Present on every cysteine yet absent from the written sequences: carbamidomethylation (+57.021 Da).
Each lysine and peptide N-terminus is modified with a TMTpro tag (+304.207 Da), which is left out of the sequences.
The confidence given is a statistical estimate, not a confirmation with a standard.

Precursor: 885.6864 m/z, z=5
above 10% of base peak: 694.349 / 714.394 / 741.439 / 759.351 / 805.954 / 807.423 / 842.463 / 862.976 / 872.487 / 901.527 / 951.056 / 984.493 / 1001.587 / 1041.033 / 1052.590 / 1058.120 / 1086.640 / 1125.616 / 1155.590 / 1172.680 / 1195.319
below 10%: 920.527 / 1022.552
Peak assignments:
| m/z | ion |
|---|---|
| 714.394 | y6 |
| 842.463 | y7 +Q |
| 1052.590 | y9 +PL |
| 901.527 | y16^2 |
| 951.056 | y17^2 +V |
| 1001.587 | y18^2 +T |
| 1058.120 | y19^2 +L |
| 1086.640 | y20^2 +G |
| 1172.680 | y22^2 +TA |
| 694.349 | b4 |
| 807.423 | b5 +L |
| 920.527 | b6 +L |
| 741.439 | b8^2 +EK |
| 805.954 | b9^2 +E |
| 862.976 | b10^2 +N |
| 984.493 | b11^2 +Y[+79.9663] |
| 1041.033 | b12^2 +L |
| 1155.590 | b15^2 +TAG |
Best match: SMGNLLEKENY[+79.9663]LTAGLTVGQVRPLVPLQPVTQNR
Probability correct: 0.90
Modifications: phosphorylation on Y11
Bond coverage: 16 of 33
Protein's organism: Homo sapiens
Precursor neutral mass: 4423.396 Da

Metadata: The sample is from Homo sapiens. Conditions of this sample: strain: Cuto28 (ROS1 fusion lung adenocarcinoma cell line); material: cells. Peptides were produced with trypsin as the protease. The experiment used Q Exactive as its mass spectrometer.